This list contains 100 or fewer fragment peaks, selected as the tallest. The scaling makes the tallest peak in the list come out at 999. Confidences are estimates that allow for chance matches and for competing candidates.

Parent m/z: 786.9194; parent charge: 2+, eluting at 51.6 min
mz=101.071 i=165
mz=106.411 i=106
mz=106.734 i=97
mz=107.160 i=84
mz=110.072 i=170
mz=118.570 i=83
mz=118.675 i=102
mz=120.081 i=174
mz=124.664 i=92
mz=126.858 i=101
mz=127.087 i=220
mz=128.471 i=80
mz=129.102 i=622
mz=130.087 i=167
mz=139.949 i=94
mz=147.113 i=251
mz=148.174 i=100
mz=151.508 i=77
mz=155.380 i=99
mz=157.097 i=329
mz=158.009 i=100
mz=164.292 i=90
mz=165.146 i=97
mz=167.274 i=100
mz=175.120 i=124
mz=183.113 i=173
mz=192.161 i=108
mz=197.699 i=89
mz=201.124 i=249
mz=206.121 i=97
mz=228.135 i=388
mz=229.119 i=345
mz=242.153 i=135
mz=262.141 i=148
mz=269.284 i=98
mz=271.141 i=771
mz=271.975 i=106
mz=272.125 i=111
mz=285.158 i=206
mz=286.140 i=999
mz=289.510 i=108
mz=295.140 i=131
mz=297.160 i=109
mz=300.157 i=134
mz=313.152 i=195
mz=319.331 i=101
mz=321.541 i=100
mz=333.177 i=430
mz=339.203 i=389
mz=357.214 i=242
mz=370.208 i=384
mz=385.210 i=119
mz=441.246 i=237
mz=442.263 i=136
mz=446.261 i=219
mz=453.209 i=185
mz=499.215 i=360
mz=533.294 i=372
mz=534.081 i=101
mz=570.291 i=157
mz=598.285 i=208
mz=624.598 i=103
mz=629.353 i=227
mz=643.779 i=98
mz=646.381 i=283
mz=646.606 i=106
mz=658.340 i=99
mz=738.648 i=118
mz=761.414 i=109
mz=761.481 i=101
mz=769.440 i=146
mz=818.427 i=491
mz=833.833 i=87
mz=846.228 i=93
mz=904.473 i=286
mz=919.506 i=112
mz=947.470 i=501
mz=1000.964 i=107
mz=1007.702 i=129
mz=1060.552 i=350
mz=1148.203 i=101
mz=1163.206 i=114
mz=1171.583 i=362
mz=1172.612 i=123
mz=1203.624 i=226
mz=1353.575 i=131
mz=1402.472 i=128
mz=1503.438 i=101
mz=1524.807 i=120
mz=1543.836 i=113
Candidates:
1) LDGVQLEGDLSLADK, 0.90
Modifications: none
Calculated mass: 1571.8043 Da
Precursor error: +12.7 ppm
Explained intensity: 41%
Bonds covered: 13 of 14
Neutral mass: 1571.824 Da
What each peak is: y1 at 147.113, y2 at 262.141, y3 at 333.177, y4 at 446.261, y5 at 533.294, y6 at 646.381, y7 at 761.414, y8 at 818.427, y9 at 947.470, y10 at 1060.552, b2 at 229.119, b3 at 286.140, b4 at 385.210, y1-H2O at 129.102, y1-NH3 at 130.087, y6-NH3 at 629.353, y11-NH3 at 1171.583, a2 at 201.124, a4 at 357.214, DGV internal at 272.125, GVQ internal at 285.158, LEG internal at 300.157, imm(Q) at 101.071

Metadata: The sample was taken from Homo sapiens. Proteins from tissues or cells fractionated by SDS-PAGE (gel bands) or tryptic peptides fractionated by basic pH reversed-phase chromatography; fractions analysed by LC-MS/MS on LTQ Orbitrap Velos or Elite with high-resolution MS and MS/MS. Conditions of this sample: clinical group: histologically normal; time: adult; material: esophagus; extract: basic reversed-phase peptide fractionation; method: basic reversed-phase fractionation, LTQ Orbitrap Velos; fraction: 02. Digestion of the proteins employed trypsin. Peptide fragmentation: HCD.